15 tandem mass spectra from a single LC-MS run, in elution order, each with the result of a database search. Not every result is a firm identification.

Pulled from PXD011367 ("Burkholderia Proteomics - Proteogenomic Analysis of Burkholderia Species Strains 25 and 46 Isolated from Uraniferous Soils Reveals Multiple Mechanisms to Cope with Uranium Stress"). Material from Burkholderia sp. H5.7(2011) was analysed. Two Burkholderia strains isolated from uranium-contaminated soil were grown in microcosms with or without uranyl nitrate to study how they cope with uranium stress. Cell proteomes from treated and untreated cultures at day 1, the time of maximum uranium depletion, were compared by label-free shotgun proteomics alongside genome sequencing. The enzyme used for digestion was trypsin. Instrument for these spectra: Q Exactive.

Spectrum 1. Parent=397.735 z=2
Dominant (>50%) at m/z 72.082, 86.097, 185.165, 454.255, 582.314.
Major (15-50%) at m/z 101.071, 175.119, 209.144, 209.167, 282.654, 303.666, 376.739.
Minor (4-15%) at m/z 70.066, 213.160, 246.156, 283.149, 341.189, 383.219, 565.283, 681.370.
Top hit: LVQAHAR
Conf.: 95%
Observed mass: 793.455 Da
Identified fragments: 175.119: y1; 246.156: y2; 383.219: y3; 454.255: y4; 582.314: y5; 681.370: y6; 341.189: y6²⁺; 213.160: b2; 565.283: y5-NH3; 283.149: y5-NH3²⁺; 185.165: a2; 72.082: imm V; 86.097: imm L/I; 101.071: imm Q

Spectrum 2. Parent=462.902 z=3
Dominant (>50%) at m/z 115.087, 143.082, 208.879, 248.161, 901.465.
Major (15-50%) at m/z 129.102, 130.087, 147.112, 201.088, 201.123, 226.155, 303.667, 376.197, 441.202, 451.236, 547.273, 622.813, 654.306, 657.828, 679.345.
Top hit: AAEVNPKEPSDTK isolated at M+1
Conf.: 90%
Observed mass: 1385.684 Da (M+1 peak)
Identified fragments: 147.112: y1; 248.161: y2; 547.273: y5; 901.465: y8; 451.236: y8²⁺; 657.828: y12²⁺; 143.082: b2; 129.102: y1-H2O; 130.087: y1-NH3; 115.087: a2; 201.088: int. AE; 226.155: int. PK; 654.306: int. PKEPSD

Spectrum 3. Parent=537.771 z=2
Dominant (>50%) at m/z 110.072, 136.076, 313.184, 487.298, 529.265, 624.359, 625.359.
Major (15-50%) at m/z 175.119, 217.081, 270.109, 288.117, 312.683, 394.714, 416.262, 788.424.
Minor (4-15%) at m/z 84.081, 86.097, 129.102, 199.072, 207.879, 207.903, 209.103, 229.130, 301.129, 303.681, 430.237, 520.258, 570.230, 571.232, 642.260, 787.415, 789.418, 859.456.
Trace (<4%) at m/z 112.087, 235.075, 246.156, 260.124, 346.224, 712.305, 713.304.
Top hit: unassigned
Observed mass: 1073.527 Da

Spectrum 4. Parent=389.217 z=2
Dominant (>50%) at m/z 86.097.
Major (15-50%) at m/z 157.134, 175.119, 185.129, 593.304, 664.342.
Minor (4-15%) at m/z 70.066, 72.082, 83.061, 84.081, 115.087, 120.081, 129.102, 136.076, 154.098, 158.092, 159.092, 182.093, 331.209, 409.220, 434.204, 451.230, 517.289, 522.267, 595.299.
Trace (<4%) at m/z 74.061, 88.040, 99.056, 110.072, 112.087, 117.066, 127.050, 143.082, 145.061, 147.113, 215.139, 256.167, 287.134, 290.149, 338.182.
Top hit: LAAAFER
Conf.: 85%
Alternatives: anything else (confidence 15%)
Observed mass: 776.419 Da
Identified fragments: 175.119: y1; 451.230: y3; 522.267: y4; 593.304: y5; 664.342: y6; 185.129: b2; 256.167: b3; 158.092: y1-NH3; 287.134: y2-NH3; 434.204: y3-NH3; 157.134: a2; 115.087: int. AA-CO; 143.082: int. AA; 290.149: int. AAF; 86.097: imm L/I; 112.087: imm R-NH3; 120.081: imm F

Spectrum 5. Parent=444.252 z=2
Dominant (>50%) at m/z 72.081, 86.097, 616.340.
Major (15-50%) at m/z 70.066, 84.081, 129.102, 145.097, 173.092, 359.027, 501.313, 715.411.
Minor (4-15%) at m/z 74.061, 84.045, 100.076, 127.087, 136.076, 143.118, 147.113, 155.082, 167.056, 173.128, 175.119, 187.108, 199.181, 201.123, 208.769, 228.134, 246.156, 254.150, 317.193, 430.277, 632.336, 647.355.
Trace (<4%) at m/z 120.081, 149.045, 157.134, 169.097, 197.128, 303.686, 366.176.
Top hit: ATVDALAAR
Conf.: 99%
Observed mass: 886.489 Da
Identified fragments: 175.119: y1; 246.156: y2; 317.193: y3; 430.277: y4; 501.313: y5; 616.340: y6; 715.411: y7; 173.092: b2; 155.082: b2-H2O; 254.150: b3-H2O; 145.097: a2; 173.128: int. TV-CO; 201.123: int. TV; 72.081: imm V; 74.061: imm T; 86.097: imm L/I

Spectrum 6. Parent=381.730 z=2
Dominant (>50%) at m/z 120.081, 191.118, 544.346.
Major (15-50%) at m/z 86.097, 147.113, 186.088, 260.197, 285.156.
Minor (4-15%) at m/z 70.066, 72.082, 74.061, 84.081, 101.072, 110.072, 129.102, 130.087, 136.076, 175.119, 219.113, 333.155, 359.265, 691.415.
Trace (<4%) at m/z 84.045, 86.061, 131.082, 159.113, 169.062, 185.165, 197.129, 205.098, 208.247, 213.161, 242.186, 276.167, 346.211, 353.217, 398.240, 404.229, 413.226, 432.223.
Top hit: AFGQVLK
Conf.: 80%
Alternatives: anything else (confidence 20%)
Observed mass: 761.445 Da
Identified fragments: 147.113: y1; 260.197: y2; 359.265: y3; 544.346: y5; 691.415: y6; 346.211: y6²⁺; 219.113: b2; 129.102: y1-H2O; 130.087: y1-NH3; 242.186: y2-H2O; 191.118: a2; 185.165: int. VL-CO; 186.088: int. GQ; 205.098: int. FG; 213.161: int. VL; 285.156: int. GQV; 333.155: int. FGQ; 398.240: int. GQVL; 432.223: int. FGQV; 72.082: imm V; 84.045: imm Q-NH3; 84.081: imm K-NH3; 86.097: imm L/I; 101.072: imm Q; 120.081: imm F

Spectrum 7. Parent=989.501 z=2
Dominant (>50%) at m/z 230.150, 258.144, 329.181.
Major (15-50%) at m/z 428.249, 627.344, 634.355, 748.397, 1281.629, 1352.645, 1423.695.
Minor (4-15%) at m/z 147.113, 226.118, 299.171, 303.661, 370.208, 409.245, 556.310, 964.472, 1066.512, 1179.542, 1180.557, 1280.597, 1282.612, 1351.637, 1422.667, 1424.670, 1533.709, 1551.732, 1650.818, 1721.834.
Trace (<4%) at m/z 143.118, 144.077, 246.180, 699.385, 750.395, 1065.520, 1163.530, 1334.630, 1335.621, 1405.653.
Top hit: unknown
Observed mass: 1976.987 Da

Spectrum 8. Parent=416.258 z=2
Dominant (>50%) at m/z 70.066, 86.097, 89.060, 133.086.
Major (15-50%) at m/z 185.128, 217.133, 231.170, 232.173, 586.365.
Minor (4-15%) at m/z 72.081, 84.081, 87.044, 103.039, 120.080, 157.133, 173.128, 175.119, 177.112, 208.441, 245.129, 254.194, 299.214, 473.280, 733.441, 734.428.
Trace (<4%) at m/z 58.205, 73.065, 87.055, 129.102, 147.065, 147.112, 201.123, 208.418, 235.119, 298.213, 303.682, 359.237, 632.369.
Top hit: no confident match
Observed mass: 830.501 Da

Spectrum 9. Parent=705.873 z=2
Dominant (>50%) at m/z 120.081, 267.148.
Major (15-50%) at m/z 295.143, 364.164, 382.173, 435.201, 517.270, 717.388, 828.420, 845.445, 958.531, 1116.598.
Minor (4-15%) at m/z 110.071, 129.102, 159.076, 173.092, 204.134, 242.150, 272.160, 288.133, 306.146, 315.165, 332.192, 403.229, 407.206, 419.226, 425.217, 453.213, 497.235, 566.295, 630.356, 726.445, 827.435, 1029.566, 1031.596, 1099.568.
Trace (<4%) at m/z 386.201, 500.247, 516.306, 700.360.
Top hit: no reliable match
Observed mass: 1409.731 Da

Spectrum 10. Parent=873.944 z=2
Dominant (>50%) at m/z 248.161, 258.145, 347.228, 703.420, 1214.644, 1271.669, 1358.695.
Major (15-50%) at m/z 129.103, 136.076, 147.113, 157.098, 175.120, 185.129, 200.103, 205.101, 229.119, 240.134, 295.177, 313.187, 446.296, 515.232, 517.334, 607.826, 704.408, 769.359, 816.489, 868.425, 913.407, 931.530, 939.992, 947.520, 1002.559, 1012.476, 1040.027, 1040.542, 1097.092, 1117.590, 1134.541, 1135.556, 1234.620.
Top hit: no peptide assigned
Observed mass: 1745.873 Da

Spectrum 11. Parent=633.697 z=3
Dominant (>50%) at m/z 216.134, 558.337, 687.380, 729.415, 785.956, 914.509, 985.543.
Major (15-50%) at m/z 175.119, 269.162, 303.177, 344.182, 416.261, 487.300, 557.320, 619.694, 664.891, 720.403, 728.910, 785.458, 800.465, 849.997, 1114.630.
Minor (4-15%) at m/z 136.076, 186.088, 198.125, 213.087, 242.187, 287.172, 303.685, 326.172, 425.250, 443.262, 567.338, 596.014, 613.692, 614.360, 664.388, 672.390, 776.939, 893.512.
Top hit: no confident match
Observed mass: 1898.069 Da

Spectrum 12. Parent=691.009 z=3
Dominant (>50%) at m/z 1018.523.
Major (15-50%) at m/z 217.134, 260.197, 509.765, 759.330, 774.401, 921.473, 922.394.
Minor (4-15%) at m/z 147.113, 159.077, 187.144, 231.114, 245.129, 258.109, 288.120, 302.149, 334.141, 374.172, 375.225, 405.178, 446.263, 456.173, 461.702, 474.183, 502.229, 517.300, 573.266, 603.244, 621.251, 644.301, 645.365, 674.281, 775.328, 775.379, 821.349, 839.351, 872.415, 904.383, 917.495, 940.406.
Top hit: no reliable match
Observed mass: 2070.005 Da

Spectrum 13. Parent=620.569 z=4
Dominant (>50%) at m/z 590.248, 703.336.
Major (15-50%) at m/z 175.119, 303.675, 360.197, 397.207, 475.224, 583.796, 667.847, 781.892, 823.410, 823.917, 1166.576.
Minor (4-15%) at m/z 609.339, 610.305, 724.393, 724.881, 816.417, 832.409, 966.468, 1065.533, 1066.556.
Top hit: no confident match
Observed mass: 2478.247 Da

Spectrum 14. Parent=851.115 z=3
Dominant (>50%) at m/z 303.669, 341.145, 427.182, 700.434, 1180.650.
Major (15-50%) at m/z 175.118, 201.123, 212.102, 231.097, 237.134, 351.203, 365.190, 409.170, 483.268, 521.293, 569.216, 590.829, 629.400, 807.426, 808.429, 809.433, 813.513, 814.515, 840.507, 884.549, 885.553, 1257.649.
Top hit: none found
Observed mass: 2550.323 Da

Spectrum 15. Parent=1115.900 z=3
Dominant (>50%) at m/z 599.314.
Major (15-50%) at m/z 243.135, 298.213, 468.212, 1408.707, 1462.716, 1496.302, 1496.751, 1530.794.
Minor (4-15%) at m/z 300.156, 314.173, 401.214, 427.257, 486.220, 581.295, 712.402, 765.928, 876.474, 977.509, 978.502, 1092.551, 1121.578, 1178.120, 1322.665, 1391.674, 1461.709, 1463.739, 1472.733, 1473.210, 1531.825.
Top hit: unassigned
Observed mass: 3344.678 Da